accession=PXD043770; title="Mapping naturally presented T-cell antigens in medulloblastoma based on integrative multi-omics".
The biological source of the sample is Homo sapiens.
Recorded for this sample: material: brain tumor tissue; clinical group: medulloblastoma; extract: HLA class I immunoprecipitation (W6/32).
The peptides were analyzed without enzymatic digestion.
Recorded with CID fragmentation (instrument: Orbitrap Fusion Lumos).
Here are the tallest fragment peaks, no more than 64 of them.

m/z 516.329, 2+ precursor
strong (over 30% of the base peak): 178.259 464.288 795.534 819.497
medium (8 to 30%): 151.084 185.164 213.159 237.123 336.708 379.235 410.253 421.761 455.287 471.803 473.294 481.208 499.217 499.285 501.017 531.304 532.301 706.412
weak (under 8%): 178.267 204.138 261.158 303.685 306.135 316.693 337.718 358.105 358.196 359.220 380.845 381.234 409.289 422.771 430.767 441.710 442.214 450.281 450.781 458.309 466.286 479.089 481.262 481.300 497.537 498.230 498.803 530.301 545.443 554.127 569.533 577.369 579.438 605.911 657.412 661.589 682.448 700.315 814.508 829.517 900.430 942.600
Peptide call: VLLEKVIFA
Match confidence: high, 99%
Matched intensity: 41%
Bond coverage: 6 of 8
Source protein: Protein wntless homolog (WLS, Q5T9L3)
Residues: 264-272
Organism: Homo sapiens
Neutral mass: 1030.643 Da
Order not shown by the fragments: V1-L2, K5-V6
Ion assignments: 185.164 a2, 213.159 b2, 237.123 y2, 261.158 internal IF, 410.253 y7++, 455.287 b4, 471.803 b8++, 577.369 y5, 682.448 b6, 706.412 y6, 795.534 b7, 819.497 y7, 942.600 b8